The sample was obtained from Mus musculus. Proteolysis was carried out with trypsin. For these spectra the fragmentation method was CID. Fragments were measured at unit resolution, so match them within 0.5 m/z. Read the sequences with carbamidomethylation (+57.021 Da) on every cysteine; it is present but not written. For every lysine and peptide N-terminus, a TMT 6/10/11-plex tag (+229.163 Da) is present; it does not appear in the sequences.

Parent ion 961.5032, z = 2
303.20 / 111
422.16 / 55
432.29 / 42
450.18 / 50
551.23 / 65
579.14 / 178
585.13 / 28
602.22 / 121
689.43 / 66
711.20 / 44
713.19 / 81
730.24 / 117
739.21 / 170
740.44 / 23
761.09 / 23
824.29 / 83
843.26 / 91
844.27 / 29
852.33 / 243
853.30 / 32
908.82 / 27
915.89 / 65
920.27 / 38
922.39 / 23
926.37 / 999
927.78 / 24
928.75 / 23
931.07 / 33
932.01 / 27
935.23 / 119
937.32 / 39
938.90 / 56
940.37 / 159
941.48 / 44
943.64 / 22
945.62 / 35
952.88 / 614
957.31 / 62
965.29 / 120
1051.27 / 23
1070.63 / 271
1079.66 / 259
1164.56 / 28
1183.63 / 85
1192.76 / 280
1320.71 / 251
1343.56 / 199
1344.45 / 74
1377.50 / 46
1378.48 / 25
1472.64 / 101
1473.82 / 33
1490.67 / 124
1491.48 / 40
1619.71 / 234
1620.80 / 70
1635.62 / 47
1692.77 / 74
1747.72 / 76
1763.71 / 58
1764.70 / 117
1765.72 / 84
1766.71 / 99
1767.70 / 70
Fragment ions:
y2 +QR: 303.20
y5 +GIE: 602.22
y6 +Q: 730.24
y7 +I: 843.26
y8 +N: 957.31
y9 +L: 1070.63
y10 +I: 1183.63
y11 +C: 1343.56
y12 +E: 1472.64
y13 +Y: 1635.62
b2 +GY: 450.18
b3 +E: 579.14
b4 +C: 739.21
b5 +I: 852.33
b6 +L: 965.29
b7 +N: 1079.66
b8 +I: 1192.76
b9 +Q: 1320.71
b10 +G: 1377.50
b11 +I: 1490.67
b12 +E: 1619.71
b13 +Q: 1747.72
y5-NH3: 585.13
y6-NH3: 713.19
y8-NH3: 940.37
a3: 551.23
a4: 711.20
a5: 824.29
a6: 937.32
a8: 1164.56
p-H2O 2+: 952.88
y7 iso1: 844.27
b5 iso1: 853.30
y8-NH3 iso1: 941.48
y11 iso1: 1344.45
b10 iso1: 1378.48
y12 iso1: 1473.82
b11 iso1: 1491.48
b12 iso1: 1620.80
Putative IDs:
- GYECILNIQGIEQR | almost certain, 99%
Modified residues: only the fixed ones
Elemental formula: C80[13C]4H137N22[15N]O26S
Calculated mass: 1920.9930 Da
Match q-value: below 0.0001
Species: Mus musculus
Order not shown by the fragments: none